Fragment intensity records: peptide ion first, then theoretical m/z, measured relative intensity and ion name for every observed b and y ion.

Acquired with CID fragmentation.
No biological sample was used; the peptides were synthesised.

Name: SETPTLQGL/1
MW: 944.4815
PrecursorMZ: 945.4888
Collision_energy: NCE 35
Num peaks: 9
317.182 2 y3
430.266 4 y4
516.230 2 b5
531.314 1 y5
628.366 100 y6
629.314 36 b6
729.414 39 y7
757.373 48 b7
814.394 18 b8

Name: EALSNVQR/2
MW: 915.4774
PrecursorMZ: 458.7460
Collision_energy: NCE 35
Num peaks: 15
175.119 26 y1
201.087 12 b2
302.164 6 y5²⁺
303.178 63 y2
314.171 9 b3
358.706 43 y6²⁺
394.225 2 y7²⁺
401.203 5 b4
402.246 55 y3
515.246 2 b5
516.289 57 y4
603.321 100 y5
614.314 3 b6
716.405 23 y6
742.373 3 b7

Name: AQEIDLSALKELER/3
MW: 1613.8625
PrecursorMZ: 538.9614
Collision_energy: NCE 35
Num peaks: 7
200.103 7 b2
329.146 3 b3
473.272 1 y8²⁺
529.814 3 y9²⁺
587.327 9 y10²⁺
643.869 14 y11²⁺
708.391 100 y12²⁺